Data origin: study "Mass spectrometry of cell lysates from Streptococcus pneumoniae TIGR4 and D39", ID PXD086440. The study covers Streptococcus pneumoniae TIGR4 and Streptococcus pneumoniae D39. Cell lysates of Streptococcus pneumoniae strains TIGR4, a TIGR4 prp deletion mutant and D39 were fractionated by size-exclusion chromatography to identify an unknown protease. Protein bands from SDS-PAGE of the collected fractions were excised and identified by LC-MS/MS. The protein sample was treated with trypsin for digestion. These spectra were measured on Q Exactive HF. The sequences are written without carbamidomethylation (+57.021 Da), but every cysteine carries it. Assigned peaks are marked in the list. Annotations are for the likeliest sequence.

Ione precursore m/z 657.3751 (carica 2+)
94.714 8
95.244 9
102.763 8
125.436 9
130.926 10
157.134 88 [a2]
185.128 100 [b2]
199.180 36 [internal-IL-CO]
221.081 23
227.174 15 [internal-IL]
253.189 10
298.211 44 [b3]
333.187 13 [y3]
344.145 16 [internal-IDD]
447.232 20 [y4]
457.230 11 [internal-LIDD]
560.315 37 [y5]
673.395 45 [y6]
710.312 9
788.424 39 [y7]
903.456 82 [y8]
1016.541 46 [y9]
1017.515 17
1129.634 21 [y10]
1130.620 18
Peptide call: AILIDDILNTGR (99%)
PTMs: none; Molecular formula: C57H100N16O19; Theoretical neutral mass: 1312.7351 Da; Precursor mass error: +0.4 ppm; Matched intensity: 83%; Bond coverage: 8 of 11; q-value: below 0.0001; Protein match: Putative ribose-phosphate pyrophosphokinase 2 (prs2, P65241); Position in protein: 218-229